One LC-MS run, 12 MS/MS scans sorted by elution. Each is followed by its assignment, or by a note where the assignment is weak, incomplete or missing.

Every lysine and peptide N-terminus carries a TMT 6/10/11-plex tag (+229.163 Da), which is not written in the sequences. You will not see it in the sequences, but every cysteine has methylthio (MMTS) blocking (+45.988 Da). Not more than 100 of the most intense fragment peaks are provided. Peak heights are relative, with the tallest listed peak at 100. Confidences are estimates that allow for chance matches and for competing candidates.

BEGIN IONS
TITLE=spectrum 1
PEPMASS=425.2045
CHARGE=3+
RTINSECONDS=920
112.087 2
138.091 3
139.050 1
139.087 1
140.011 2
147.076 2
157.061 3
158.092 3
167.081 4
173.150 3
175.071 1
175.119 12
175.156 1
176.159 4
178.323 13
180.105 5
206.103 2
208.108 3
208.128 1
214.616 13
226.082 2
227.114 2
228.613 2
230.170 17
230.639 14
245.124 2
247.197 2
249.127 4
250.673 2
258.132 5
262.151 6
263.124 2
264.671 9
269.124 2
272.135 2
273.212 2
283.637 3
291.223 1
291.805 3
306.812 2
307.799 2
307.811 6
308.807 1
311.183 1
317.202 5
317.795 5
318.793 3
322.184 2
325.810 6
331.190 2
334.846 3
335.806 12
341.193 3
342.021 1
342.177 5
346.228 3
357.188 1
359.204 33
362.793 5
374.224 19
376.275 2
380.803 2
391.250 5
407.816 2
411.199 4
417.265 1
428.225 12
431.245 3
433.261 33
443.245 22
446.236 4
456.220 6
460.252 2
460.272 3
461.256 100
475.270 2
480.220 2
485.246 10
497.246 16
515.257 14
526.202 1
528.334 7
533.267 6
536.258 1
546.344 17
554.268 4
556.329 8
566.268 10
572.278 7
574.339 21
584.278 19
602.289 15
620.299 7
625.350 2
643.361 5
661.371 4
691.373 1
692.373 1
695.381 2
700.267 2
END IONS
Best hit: SGSISSS[Phospho]PSR
Certainty: 98%
Mods: phosphorylation on S7
Calculated mass: 1272.5914 Da
Cleavages seen: 9 of 9
Order not shown by the fragments: none
Identified fragments: Imm-R-NH3 (112.087), internal SS-CO (147.076), internal SS-H2O (157.061), y1-NH3 (158.092), internal SS (175.071), y1 (175.119), y3++ (180.105), y4-H3PO4++ (214.616), whole tag (230.170), y2-NH3 (245.124), y5-H3PO4++ (258.132), y2 (262.151), b1 (317.202), y3-H2O (341.193), y3-NH3 (342.177), a2 (346.228), y3 (359.204), b2 (374.224), y4-H3PO4 (428.225), a3 (433.261), b3-H2O (443.245), b3 (461.256), y5-H3PO4 (515.257), y4 (526.202), a4 (546.344), b4-H2O (556.329), b4 (574.339), y6-H3PO4 (602.289), b5-H2O (643.361), b5 (661.371), y6 (700.267)

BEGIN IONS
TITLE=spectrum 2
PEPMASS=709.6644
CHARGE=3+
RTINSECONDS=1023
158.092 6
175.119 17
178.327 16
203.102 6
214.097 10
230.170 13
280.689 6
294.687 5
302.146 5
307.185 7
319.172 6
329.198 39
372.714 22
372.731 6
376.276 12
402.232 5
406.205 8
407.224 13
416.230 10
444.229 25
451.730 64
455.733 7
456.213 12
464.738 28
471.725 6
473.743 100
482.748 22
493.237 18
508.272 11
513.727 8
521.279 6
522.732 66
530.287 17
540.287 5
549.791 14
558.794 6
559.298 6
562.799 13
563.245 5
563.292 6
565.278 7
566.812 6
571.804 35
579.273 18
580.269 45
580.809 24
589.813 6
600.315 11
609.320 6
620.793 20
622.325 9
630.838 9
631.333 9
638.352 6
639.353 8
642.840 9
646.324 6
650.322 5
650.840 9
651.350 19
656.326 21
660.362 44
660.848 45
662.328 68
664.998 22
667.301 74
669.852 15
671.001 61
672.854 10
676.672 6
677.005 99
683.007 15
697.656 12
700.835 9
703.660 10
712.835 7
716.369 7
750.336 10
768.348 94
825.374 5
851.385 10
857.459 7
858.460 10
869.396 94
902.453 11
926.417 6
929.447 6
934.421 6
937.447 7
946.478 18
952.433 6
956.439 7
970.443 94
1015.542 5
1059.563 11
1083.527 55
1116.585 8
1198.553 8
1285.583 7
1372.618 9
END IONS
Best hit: RTTS[Phospho]SSDLTTTSSSSGSR
Certainty: 85%
Close rivals: RTT[Phospho]SSSDLTTTSSSSGSR 10%
Localization is not certain.
Mods: phosphorylation on S4
Calculated mass: 2125.9691 Da
Cleavages seen: 14 of 17
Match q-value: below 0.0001
Order not shown by the fragments: R1-T3, G16-S17
Identified fragments, taking the likeliest candidate: y1-NH3 (158.092), y1 (175.119), internal TT (203.102), whole tag (230.170), b3++ (294.687), y3-NH3 (302.146), y3 (319.172), b4-H3PO4++ (329.198), b5-H3PO4++ (372.714), y4 (406.205), b6-H3PO4++ (416.230), b6-H2O++ (456.213), b7-H3PO4++ (473.743), y5 (493.237), b7-H2O++ (513.727), b7++ (522.732), b8-H3PO4++ (530.287), y6-NH3 (563.245), b8++ (579.273), y6 (580.269), b9-H3PO4++ (580.809), b9-H2O++ (620.793), b10-H3PO4++ (631.333), y7 (667.301), p-H3PO4+++ (677.005), p-H2O+++ (703.660), y8-H2O (750.336), y8 (768.348), b5-NH3 (825.374), y9-H2O (851.385), y9 (869.396), b7-H3PO4 (946.478), y10-H2O (952.433), y10 (970.443), b8-H3PO4 (1059.563), y11 (1083.527), y12 (1198.553), y13 (1285.583), y14 (1372.618)

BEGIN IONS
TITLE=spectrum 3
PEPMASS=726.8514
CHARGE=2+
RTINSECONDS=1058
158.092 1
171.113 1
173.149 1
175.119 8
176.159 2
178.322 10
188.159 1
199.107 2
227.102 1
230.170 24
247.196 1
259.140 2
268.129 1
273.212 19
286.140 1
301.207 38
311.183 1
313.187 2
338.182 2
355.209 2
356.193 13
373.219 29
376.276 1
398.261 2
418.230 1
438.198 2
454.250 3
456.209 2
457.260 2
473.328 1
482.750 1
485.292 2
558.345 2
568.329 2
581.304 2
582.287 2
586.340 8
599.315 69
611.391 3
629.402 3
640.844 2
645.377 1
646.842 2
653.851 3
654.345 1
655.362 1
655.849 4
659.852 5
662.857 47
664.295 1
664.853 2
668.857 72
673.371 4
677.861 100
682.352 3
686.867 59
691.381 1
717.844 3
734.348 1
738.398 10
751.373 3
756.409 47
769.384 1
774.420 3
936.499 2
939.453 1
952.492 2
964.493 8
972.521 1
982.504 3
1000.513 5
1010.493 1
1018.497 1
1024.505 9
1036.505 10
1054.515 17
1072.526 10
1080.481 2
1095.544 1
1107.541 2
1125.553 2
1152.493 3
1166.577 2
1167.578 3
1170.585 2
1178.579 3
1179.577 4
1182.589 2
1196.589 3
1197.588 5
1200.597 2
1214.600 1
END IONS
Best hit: APSTST[Phospho]PEPTR
Certainty: 98%
Mods: phosphorylation on T6
Calculated mass: 1451.6860 Da
Cleavages seen: 8 of 10
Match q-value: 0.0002
Order not shown by the fragments: P7-E8, P9-T10
Identified fragments: y1-NH3 (158.092), internal PT-CO (171.113), y1 (175.119), internal PT (199.107), internal PE (227.102), whole tag (230.170), y2-NH3 (259.140), internal PST-H2O (268.129), a1 (273.212), internal PST (286.140), b1 (301.207), y3-H2O (355.209), y3-NH3 (356.193), y3 (373.219), b2 (398.261), b3 (485.292), a4 (558.345), b4-H2O (568.329), y5-H2O (581.304), y5-NH3 (582.287), b4 (586.340), y5 (599.315), a5 (645.377), b5-H2O (655.362), b5 (673.371), p-H3PO4++ (677.861), y6-H3PO4 (682.352), p-H2O++ (717.844), b6-H3PO4 (756.409), y7-H3PO4 (769.384), b8-H3PO4 (982.504), y10-H3PO4 (1054.515), b8 (1080.481), y10 (1152.493)

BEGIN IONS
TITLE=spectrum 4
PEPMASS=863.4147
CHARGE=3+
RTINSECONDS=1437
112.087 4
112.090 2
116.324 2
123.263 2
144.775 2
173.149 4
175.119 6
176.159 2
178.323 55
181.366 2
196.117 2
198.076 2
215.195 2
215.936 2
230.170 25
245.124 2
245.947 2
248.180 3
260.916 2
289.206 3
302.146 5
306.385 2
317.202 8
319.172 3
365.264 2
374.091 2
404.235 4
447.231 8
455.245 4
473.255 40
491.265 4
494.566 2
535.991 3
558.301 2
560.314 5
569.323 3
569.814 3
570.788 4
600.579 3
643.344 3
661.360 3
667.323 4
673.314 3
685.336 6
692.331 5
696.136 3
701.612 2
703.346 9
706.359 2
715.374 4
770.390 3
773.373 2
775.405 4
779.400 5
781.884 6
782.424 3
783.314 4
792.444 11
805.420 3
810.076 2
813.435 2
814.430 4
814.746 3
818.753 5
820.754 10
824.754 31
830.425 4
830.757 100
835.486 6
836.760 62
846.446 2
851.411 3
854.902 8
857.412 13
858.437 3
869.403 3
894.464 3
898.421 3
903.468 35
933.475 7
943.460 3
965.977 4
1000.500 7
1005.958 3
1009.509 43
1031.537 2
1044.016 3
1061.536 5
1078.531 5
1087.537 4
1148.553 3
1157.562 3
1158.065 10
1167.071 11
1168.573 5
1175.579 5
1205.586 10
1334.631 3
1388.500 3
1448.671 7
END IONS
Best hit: SSS[Phospho]PDKNEGSQSANTIGAGSR
Certainty: 99%
Mods: phosphorylation on S3
Calculated mass: 2587.2281 Da
Cleavages seen: 16 of 20
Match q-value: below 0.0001
Order not shown by the fragments: P4-D5, G9-S10, G17-A18, G19-S20
Identified fragments: Imm-R-NH3 (112.087), y1 (175.119), whole tag (230.170), y2-NH3 (245.124), a1 (289.206), y3-NH3 (302.146), b1 (317.202), y3 (319.172), b2 (404.235), y5 (447.231), b3-H3PO4 (473.255), y6 (560.314), b6++ (570.788), y7 (661.360), b5-H3PO4 (685.336), b8++ (692.331), b10-H3PO4++ (715.374), y8 (775.405), b11-H3PO4++ (779.400), b5 (783.314), internal PDKNE (813.435), p-H3PO4+++ (830.757), y9 (846.446), p-H2O+++ (857.412), b13-H3PO4++ (858.437), y16-H2O++ (894.464), b13-H2O++ (898.421), y16++ (903.468), y10 (933.475), b15-H3PO4++ (965.977), y18-H2O++ (1000.500), b15-H2O++ (1005.958), y18++ (1009.509), y19-H3PO4++ (1044.016), y11 (1061.536), y20-H3PO4++ (1087.537), y13 (1205.586), y14 (1334.631), y15 (1448.671)

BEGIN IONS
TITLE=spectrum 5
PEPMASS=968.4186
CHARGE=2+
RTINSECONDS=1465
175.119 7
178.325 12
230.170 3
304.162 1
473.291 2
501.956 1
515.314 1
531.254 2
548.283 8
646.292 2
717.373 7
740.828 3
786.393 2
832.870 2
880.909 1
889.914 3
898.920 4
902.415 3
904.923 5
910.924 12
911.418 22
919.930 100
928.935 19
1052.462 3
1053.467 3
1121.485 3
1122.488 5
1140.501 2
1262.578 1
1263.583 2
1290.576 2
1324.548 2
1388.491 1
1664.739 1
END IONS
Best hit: ERSDS[Phospho]GGSSSEPFER
Certainty: 80%
Close rivals: another sequence or form 20%
Identified fragments: y1 (175.119), whole tag (230.170), y2 (304.162), b2 (515.314), y4-NH3 (531.254), y4 (548.283), b4 (717.373), b5-H3PO4 (786.393), y10 (1052.462), y10 M+1 (1053.467), y11-H3PO4 (1121.485), b11-H3PO4 (1290.576)

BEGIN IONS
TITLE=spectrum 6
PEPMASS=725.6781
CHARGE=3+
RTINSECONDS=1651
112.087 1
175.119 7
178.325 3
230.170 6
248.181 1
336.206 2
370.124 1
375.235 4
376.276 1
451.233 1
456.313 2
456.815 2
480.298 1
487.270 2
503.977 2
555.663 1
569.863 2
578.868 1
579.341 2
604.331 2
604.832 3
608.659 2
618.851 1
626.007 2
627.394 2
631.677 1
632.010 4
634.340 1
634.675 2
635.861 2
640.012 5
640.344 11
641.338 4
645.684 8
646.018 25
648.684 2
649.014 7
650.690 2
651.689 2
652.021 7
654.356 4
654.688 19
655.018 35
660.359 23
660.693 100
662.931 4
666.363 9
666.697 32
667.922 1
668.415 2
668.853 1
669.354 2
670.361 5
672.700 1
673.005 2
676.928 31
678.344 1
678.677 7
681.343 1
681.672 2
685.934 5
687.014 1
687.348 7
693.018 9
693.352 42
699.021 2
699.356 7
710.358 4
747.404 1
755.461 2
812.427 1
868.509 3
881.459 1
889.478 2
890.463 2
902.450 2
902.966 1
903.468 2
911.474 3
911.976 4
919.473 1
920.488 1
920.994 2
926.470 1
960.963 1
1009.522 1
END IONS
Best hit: S[Phospho]TSREELVRS[Phospho]HESLR
Certainty: 50%
Close rivals: STS[Phospho]REELVRS[Phospho]HESLR 20%; ST[Phospho]SREELVRS[Phospho]HESLR 15%; another sequence or form 15%
Localization is not certain.
Identified fragments, taking the likeliest candidate: Imm-R-NH3 (112.087), y1 (175.119), whole tag (230.170), y3 (375.235), b6-H3PO4++ (451.233), b3-H3PO4 (487.270), y10-H3PO4++ (604.331), y10-H3PO4++ M+1 (604.832), y5 (641.338), y11-H3PO4++ (668.853), y11-H3PO4++ M+1 (669.354), p-H3PO4+++ (693.018), y6-H3PO4 (710.358)

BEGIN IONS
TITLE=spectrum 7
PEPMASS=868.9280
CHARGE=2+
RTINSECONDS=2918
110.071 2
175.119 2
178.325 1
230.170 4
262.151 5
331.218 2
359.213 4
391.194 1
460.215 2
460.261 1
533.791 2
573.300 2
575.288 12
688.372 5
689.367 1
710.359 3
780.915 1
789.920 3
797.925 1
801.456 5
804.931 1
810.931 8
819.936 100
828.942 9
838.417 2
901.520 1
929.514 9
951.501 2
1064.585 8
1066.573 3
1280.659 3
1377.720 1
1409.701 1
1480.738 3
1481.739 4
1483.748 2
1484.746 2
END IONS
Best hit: ETDLLQHLS[Phospho]ESR
Certainty: 99%
Mods: phosphorylation on S9
Calculated mass: 1735.8345 Da
Cleavages seen: 10 of 11
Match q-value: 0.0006
Order not shown by the fragments: L8-S9
Identified fragments: Imm-H (110.071), y1 (175.119), whole tag (230.170), y2 (262.151), a1 (331.218), b1 (359.213), y3 (391.194), y4-H3PO4 (460.215), b2 (460.261), b7++ (533.791), y5-H3PO4 (573.300), b3 (575.288), b4 (688.372), b10-H3PO4++ (689.367), y6-H3PO4 (710.359), b5 (801.456), p-H3PO4++ (819.936), y7-H3PO4 (838.417), a6 (901.520), b6 (929.514), y8-H3PO4 (951.501), y9-H3PO4 (1064.585), b7 (1066.573), y11-H3PO4 (1280.659), b10-H3PO4 (1377.720)

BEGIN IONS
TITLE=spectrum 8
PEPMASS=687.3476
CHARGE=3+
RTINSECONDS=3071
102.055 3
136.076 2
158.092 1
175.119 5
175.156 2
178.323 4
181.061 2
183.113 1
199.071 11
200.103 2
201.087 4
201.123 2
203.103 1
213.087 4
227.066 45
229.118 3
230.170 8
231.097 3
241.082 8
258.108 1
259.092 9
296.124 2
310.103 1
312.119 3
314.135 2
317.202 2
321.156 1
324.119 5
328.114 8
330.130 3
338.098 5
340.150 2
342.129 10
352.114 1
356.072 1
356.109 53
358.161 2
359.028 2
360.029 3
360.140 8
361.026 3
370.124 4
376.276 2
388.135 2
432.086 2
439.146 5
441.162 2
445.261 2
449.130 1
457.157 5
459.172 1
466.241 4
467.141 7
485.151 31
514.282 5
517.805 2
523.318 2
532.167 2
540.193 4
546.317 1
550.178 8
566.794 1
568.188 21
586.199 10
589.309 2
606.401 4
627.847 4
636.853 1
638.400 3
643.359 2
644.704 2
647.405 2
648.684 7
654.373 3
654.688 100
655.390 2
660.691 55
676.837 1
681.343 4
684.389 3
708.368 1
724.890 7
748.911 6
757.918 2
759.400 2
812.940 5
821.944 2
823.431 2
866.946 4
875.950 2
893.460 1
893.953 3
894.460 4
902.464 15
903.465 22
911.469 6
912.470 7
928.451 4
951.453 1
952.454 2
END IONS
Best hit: SQS[Phospho]YKGYLEQYR
Certainty: 99%
Mods: phosphorylation on S3
Calculated mass: 2059.0182 Da
Cleavages seen: 8 of 11
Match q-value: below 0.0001
Order not shown by the fragments: G6-Y7, L8-E9, Q10-Y11
Identified fragments: Imm-E (102.055), Imm-Y (136.076), y1-NH3 (158.092), y1 (175.119), whole tag (230.170), b1 (317.202), y2-NH3 (321.156), b2 (445.261), y3 (466.241), b3-H3PO4 (514.282), b5-H3PO4++ (517.805), b6-H3PO4++ (546.317), b5++ (566.794), b7-H3PO4++ (627.847), y8++ (643.359), p-H3PO4+++ (654.688), b7++ (676.837), p-H2O+++ (681.343), b8-H3PO4++ (684.389), y5 (708.368), y9++ (724.890), b9-H3PO4++ (748.911), y10-H3PO4++ (759.400), b10-H3PO4++ (812.940), y11-H3PO4++ (823.431), y7 (928.451)

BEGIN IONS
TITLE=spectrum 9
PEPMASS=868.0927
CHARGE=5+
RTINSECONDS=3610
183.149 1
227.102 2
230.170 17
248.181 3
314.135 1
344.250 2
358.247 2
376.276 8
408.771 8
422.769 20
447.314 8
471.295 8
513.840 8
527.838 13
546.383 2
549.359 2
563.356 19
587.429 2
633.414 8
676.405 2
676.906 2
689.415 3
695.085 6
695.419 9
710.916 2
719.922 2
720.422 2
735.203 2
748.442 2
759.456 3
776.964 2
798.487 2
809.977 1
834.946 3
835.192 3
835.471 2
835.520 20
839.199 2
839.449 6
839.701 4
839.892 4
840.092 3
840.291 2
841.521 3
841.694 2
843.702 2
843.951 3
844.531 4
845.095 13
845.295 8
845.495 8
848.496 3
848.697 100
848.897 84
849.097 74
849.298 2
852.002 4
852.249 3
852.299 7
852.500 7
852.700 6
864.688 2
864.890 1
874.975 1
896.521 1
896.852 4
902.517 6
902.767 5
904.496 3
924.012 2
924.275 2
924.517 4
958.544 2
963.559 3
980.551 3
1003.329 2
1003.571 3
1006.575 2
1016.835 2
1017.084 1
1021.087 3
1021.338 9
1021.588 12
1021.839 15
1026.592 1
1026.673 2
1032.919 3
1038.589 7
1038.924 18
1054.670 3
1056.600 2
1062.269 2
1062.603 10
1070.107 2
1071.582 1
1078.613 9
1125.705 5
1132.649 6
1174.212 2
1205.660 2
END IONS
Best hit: KQEPIAPESISSKPVIVTGLRDTTVS[Phospho]SDSVAK
Certainty: 35%
Close rivals: KQEPIAPESISSKPVIVTGLRDTT[Phospho]VSSDSVAK 20%; KQEPIAPESISSKPVIVTGLRDT[Phospho]TVSSDSVAK 20%; KQEPIAPESISSKPVIVT[Phospho]GLRDTTVSSDSVAK 15%
Localization is not certain.
Identified fragments, taking the likeliest candidate: whole tag (230.170), internal PES (314.135), b2++ (358.247), y1 (376.276), b3++ (422.769), y2 (447.314), b4++ (471.295), b5++ (527.838), y3 (546.383), b6++ (563.356), b1 (587.429), y4 (633.414), b8++ (676.405), b8++ M+1 (676.906), b13+++ (695.085), b13+++ M+1 (695.419), b9-H2O++ (710.916), b9++ (719.922), b9++ M+1 (720.422), y5 (748.442), y6 (835.471), b3 (844.531), p-H3PO4^5 (848.496), p-NH3^5 (864.688), p-NH3^5 M+1 (864.890), y7-H3PO4 (904.496), y16-H3PO4++ (924.012), y16-H3PO4++ M+1 (924.517), y17-H3PO4++ (980.551), y8-H3PO4 (1003.571), a5 (1026.673), b5 (1054.670), y19-H3PO4++ (1078.613), b6 (1125.705), y10-H3PO4 (1205.660)

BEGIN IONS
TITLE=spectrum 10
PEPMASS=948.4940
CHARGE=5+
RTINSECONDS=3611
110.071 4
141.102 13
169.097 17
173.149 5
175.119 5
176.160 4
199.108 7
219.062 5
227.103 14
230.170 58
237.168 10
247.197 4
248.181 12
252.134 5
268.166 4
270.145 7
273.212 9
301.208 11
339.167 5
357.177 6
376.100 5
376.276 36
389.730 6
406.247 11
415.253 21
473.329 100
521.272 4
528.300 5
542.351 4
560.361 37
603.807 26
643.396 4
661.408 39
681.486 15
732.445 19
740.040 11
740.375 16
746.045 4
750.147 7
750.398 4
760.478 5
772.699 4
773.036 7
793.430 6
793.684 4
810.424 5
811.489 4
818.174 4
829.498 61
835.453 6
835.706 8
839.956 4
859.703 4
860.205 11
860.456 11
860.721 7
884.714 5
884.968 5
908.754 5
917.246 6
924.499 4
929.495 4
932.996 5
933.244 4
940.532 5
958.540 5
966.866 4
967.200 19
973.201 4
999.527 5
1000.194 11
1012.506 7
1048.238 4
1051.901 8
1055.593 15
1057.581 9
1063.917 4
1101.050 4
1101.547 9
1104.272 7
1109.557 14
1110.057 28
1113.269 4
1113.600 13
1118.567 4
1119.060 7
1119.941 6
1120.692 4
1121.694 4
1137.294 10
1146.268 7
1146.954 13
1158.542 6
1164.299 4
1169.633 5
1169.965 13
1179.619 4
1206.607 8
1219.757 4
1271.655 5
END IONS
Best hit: APSHRPCLS[Phospho]PTRPTLGSSDPLIKPSSPAVCPEPATSPK
Certainty: 85%
Close rivals: another sequence or form 15%
Mods: phosphorylation on S9
Calculated mass: 4737.4124 Da
Cleavages seen: 13 of 37
Order not shown by the fragments: P2-R5, P6-P10, T11-D19, P20-K23, P24-C30
Identified fragments: Imm-H (110.071), internal PA-CO (141.102), internal PA (169.097), internal PT (199.108), internal PE (227.103), whole tag (230.170), y2++ (237.168), internal PAT-H2O (252.134), internal PAV (268.166), internal PAT (270.145), a1 (273.212), b1 (301.208), internal PATS (357.177), internal CPE (376.100), y1 (376.276), b5++ (389.730), y6-H2O++ (406.247), y6++ (415.253), y2 (473.329), y8++ (528.300), y3-H2O (542.351), y3 (560.361), b9-H3PO4++ (603.807), y4-H2O (643.396), y4 (661.408), internal PLIK (681.486), y5 (732.445), b19+++ (772.699), b19+++ M+1 (773.036), y6-H2O (811.489), y6 (829.498), y7-H2O (940.532), y7 (958.540), b23+++ (999.527), y8 (1055.593), b19-H3PO4++ (1109.557), b19-H3PO4++ M+1 (1110.057), y28+++ (1113.269), y28+++ M+1 (1113.600), b19++ (1158.542), b9-H3PO4 (1206.607)

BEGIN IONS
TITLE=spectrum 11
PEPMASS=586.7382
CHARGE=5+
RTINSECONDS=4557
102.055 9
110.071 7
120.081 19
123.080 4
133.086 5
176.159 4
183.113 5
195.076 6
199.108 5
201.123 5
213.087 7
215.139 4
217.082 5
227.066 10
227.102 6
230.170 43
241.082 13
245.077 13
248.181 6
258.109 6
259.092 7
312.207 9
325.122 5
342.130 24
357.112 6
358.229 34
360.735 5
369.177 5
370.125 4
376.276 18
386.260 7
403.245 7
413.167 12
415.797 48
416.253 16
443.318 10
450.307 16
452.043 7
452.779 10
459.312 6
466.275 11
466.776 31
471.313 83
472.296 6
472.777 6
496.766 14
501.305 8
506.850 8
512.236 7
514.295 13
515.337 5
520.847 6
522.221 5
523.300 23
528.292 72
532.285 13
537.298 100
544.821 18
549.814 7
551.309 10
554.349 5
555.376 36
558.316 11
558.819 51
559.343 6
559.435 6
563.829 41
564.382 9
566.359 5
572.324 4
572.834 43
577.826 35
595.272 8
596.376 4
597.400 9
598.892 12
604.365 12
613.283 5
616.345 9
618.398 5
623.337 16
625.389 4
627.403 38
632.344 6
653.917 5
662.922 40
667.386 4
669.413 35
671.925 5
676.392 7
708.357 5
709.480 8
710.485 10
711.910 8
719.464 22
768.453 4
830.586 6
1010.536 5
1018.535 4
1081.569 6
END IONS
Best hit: QIPTPEDAVTILAGSPLS[Phospho]PKK
Certainty: 99%
Mods: phosphorylation on S18
Calculated mass: 2928.6546 Da
Cleavages seen: 11 of 20
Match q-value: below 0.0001
Order not shown by the fragments: P3-T4, P5-D7, V9-I11, G14-S15, P16-S18, P19-K20
Identified fragments: Imm-E (102.055), whole tag (230.170), internal PED (342.130), b1 (358.229), y1 (376.276), y6+++ (403.245), internal PEDA (413.167), y3++ (415.797), a2 (443.318), y4-H3PO4++ (450.307), b2 (471.313), y5-H3PO4++ (506.850), internal PEDAV (512.236), y6-H3PO4++ (555.376), y7-H3PO4++ (598.892), y6++ (604.365), internal PEDAVT (613.283), y8-H3PO4++ (627.403), y9-H3PO4++ (662.922), y8-H2O++ (667.386), b4 (669.413), y8++ (676.392), y9++ (711.910), y10-H3PO4++ (719.464), y10++ (768.453), y3 (830.586), b7 (1010.536), b8 (1081.569)

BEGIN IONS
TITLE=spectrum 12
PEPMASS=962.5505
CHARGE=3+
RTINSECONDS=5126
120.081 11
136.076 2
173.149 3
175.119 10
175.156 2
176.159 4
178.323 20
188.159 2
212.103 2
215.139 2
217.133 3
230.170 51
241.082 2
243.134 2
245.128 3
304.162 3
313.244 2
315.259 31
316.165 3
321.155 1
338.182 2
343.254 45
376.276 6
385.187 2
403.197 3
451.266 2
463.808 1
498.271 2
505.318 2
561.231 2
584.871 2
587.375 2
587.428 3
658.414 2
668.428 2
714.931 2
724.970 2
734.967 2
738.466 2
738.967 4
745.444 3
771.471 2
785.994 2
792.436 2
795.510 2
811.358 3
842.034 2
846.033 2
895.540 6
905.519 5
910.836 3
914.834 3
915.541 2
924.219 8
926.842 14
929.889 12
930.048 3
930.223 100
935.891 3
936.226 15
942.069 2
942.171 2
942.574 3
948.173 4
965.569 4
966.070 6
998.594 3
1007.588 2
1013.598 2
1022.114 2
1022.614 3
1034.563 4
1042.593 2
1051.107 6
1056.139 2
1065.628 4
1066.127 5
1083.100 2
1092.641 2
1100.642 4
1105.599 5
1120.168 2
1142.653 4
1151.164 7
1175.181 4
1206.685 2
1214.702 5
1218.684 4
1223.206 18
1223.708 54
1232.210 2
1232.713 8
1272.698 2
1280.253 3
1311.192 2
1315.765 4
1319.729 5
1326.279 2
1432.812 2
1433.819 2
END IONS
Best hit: IPFASIAS[Phospho]KLTLAELNQVLYR
Certainty: 99%
Mods: phosphorylation on S8
Calculated mass: 2884.6233 Da
Cleavages seen: 15 of 20
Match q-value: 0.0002
Order not shown by the fragments: P2-F3, I6-S8, N16-V18
Identified fragments: Imm-F (120.081), Imm-Y (136.076), y1 (175.119), whole tag (230.170), a1 (315.259), internal PFA (316.165), y2-NH3 (321.155), y2 (338.182), b1 (343.254), internal PFAS (403.197), y3 (451.266), b3 (587.375), b4 (658.414), b10-H3PO4++ (734.967), b5 (745.444), y6 (792.436), b12-H3PO4++ (842.034), y13++ (895.540), y7 (905.519), p-H3PO4+++ (929.889), y14-H3PO4++ (930.048), b14-H3PO4++ (942.069), b14-H3PO4++ M+1 (942.574), y15-H3PO4++ (965.569), y15-H3PO4++ M+1 (966.070), b8-H3PO4 (998.594), y16-H3PO4++ (1022.114), y16-H3PO4++ M+1 (1022.614), y8 (1034.563), y17-H3PO4++ (1065.628), y17-H3PO4++ M+1 (1066.127), y9 (1105.599), y10 (1218.684), y20-H3PO4++ (1223.206), y11 (1319.729), y12 (1432.812), y12 M+1 (1433.819)

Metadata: Organism of origin: Mus musculus. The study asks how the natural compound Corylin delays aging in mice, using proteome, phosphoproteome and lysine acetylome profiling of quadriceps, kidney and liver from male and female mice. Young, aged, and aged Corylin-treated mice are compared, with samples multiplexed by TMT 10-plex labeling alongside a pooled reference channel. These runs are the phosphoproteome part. The sample: strain: C57BL/6J; material: quadriceps muscle; extract: TiO2 phosphopeptide enrichment (acetyl-lysine flow-through); sex: male; mixed groups: young, aged, aged + Corylin, pooled reference. For digestion, trypsin was used. Instrument = Orbitrap Fusion Lumos.